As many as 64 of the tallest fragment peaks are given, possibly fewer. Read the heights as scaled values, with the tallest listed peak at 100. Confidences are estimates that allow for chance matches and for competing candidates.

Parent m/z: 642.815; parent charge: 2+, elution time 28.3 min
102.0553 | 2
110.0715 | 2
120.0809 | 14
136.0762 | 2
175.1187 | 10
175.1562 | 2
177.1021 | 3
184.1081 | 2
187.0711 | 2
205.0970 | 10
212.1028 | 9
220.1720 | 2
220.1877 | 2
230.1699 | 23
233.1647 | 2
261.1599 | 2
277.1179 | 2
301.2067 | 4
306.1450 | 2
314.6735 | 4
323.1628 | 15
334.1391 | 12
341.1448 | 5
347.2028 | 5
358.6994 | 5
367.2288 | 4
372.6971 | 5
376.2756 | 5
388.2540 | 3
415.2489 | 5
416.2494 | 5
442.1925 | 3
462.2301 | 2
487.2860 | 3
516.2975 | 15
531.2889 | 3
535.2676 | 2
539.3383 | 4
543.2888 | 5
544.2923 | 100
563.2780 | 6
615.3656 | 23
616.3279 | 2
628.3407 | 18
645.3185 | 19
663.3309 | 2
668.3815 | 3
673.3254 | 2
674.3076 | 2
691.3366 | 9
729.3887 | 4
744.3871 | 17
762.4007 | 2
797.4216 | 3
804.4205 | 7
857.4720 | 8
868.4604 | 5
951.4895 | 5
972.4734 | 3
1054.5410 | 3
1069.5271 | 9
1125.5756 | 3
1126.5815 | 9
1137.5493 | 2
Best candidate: FGEFLQTDTAR (high)
Modified residues: none
Formula: C57H85N15O19
Intensity explained: 20%
From protein: Molybdate ABC transporter substrate-binding protein (modA, A0A6P1ZBT7)
Species: Oceanidesulfovibrio marinus
Annotated peaks: {"immonium E": 102.0553, "immonium F": 120.0809, "y1": 175.1187, "a2": 177.1021, "b2": 205.0970, "a3": 306.1450, "b3": 334.1391, "y3": 347.2028, "y4": 462.2301, "y5": 563.2780, "y6-H2O": 673.3254, "y6-NH3": 674.3076, "y6": 691.3366, "y7": 804.4205, "y8": 951.4895, "y10": 1137.5493}

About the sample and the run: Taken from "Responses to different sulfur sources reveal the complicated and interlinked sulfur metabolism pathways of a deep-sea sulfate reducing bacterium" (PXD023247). The analysed material came from Oceanidesulfovibrio marinus. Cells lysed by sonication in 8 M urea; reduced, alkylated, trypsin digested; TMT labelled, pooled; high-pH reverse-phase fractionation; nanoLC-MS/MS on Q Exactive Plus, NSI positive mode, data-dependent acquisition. Digestion of the proteins employed trypsin. The mass spectrometer used was Q Exactive Plus, with HCD as the fragmentation method.